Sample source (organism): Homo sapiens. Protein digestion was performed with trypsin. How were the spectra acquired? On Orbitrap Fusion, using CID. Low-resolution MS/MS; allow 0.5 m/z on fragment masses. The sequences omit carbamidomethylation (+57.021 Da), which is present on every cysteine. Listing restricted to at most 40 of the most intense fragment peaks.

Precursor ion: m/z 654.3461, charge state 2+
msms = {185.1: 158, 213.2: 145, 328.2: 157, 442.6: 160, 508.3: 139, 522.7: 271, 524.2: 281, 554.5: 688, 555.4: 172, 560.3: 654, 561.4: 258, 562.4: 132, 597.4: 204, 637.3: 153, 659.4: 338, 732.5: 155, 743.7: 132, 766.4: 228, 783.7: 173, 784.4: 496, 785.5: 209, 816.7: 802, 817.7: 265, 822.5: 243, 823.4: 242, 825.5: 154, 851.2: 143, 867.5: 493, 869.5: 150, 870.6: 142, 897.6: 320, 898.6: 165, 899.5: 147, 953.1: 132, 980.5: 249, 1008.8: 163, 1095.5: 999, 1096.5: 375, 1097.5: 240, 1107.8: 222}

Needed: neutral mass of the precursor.
1306.678 Da; that is (m/z − 1.00728) times 2.

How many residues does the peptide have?
It has 11 residues.

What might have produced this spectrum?
LVDLTEIYGER
Match confidence: 99%

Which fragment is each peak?
1095.5 y9, 784.4 b7, 867.5 y7, 1096.5 y9 isotope, 524.2 y4, 980.5 y8, 766.4 y6, 785.5 b7 isotope, 185.1 a2, 328.2 b3, 637.3 y5, 213.2 b2

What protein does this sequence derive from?
General transcription factor 3C polypeptide 4 (GTF3C4, Q9UKN8), residues 205 to 215.

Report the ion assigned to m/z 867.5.
mz=867.5; ion=y7; description=the last 7 residues (TEIYGER), charge 1+

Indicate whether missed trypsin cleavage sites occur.
Zero.